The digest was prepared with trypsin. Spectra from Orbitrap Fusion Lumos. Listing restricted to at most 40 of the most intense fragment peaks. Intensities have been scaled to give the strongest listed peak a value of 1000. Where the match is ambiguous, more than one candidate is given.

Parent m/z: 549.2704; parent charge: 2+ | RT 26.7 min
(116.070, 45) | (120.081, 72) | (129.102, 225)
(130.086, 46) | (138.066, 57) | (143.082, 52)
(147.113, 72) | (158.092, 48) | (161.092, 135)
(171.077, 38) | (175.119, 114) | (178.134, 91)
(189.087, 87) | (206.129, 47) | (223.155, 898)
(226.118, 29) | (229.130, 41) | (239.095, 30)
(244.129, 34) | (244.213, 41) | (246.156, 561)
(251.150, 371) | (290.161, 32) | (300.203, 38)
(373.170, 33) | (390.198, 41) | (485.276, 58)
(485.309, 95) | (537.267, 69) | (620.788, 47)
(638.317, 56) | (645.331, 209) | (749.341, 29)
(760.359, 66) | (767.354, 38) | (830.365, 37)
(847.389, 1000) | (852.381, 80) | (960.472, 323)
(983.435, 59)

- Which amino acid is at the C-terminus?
  R, that is, arginine.

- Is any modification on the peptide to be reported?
  None to report.

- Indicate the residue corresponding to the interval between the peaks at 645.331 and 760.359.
  The interval measures 115.028 and matches aspartate (D), residue mass 115.027.

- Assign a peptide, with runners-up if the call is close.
  1) HISDNGLDAR (near certain, 99%)

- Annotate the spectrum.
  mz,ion
158.092,y(1)-NH3
175.119,y(1)
223.155,a(2)
229.130,y(2)-NH3
246.156,y(2)
251.150,b(2)
645.331,y(6)
760.359,y(7)
830.365,y(8)-NH3
847.389,y(8)
852.381,b(8)
960.472,y(9)
Likely also present: TSTDKESEETFNEK, 3+, precursor 548.91. Ions: y(1) 147.113, b(2) 189.087, y(3) 390.198, y(4) 537.267, y(5) 638.317, y(6) 767.354, y(8) 983.435